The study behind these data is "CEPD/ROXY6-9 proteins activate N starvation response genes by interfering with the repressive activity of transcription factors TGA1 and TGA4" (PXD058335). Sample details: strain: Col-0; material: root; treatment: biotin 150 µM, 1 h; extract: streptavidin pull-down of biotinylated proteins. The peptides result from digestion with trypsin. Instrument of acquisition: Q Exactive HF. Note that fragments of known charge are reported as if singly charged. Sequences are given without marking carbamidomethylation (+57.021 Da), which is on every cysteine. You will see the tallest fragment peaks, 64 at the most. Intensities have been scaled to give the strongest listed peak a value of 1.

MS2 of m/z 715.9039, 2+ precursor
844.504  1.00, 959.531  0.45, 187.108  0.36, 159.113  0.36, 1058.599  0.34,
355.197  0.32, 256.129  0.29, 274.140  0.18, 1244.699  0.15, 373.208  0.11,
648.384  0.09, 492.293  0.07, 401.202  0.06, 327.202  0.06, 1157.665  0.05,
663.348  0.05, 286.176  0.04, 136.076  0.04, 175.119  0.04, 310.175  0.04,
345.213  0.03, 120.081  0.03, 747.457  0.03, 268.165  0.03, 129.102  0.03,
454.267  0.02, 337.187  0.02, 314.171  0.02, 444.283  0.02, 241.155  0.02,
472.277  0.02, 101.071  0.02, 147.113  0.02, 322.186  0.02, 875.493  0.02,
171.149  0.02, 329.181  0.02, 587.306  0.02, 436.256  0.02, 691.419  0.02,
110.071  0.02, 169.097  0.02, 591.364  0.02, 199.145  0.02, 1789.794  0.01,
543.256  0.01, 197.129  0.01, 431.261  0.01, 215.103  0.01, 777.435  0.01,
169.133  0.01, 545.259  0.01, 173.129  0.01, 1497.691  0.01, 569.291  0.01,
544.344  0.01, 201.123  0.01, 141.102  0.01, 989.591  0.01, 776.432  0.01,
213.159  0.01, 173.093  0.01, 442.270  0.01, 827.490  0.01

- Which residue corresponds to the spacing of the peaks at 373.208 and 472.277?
  Measured gap 99.069 versus residue mass 99.068: a match to valine (V).

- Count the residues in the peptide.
  A total of 14 residues.

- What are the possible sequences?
  SVSVVDPVGVGIFR
P(correct): 99%
Lower-ranked matches: none

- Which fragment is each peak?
  844.504 -> y8, 959.531 -> y9, 187.108 -> b2, 159.113 -> a2, 1058.599 -> y10, 355.197 -> b4-18, 256.129 -> b3-18, 274.140 -> b3, 1244.699 -> y12, 373.208 -> b4, 648.384 -> y6, 492.293 -> y4, 401.202 -> internal SVVD, 327.202 -> internal GVGI, 1157.665 -> y11, 286.176 -> internal VSV, 175.119 -> y1, 345.213 -> a4, 120.081 -> immonium F, 747.457 -> y7, 268.165 -> internal VSV-18, 454.267 -> b5-18, 314.171 -> internal VVD, 444.283 -> a5, 472.277 -> b5, 322.186 -> y2, 171.149 -> internal VV-28, 587.306 -> b6, 169.097 -> b2-18, 591.364 -> y5, 199.145 -> internal VV, 197.129 -> internal PV, 215.103 -> internal VD, 169.133 -> internal PV-28, 569.291 -> b6-18

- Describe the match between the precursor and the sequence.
  Theoretical m/z 715.9037; mass error +0.2 ppm.